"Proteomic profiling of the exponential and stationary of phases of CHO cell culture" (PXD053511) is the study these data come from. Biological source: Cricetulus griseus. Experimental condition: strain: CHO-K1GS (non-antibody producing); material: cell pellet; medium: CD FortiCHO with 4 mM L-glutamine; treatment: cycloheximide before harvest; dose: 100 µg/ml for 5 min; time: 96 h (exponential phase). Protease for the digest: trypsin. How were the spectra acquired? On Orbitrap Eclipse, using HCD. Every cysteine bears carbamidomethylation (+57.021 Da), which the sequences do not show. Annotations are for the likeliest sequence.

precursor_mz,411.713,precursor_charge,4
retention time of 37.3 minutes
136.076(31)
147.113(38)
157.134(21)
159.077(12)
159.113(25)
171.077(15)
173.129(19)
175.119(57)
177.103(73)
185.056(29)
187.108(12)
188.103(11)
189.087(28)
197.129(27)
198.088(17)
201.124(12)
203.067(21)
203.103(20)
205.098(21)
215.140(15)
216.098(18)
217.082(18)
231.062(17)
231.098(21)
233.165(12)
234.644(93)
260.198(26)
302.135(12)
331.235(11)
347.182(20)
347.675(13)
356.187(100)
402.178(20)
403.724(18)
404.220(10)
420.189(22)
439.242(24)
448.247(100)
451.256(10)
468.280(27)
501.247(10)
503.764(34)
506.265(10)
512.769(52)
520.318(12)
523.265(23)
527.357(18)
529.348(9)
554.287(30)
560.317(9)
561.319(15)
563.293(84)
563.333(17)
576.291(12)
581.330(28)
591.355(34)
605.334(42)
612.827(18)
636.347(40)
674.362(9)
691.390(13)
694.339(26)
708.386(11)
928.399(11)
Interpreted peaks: 175.119 -> y1, 468.280 -> y3, 234.644 -> y3++, 356.187 -> y6++, 448.247 -> y8++, 512.769 -> y9++, 563.293 -> y10++, 612.827 -> y11++, 205.098 -> b2, 420.189 -> b4, 451.256 -> y3-NH3, 694.339 -> y6-NH3, 347.182 -> y6-H2O++, 347.675 -> y6-NH3++, 403.724 -> y7-H2O++, 404.220 -> y7-NH3++, 439.242 -> y8-H2O++, 503.764 -> y9-H2O++, 554.287 -> y10-H2O++, 402.178 -> b4-H2O, 501.247 -> b5-H2O, 177.103 -> a2, 173.129 -> internal TV-CO, 188.103 -> internal NT-CO, 198.088 -> internal NT-H2O, 201.124 -> internal TV, 203.103 -> internal TE-CO, 216.098 -> internal NT, 231.098 -> internal TE, 302.135 -> internal TEA
Best hit: GFNTVTEAIGADHRR, 99%
Formula: C69H110N24O23; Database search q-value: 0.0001; Protein match: Dihydroorotate dehydrogenase (quinone), mitochondrial (Dhodh, G3HAH3); Protein's organism: Cricetulus griseus; Neutral mass: 1642.823 Da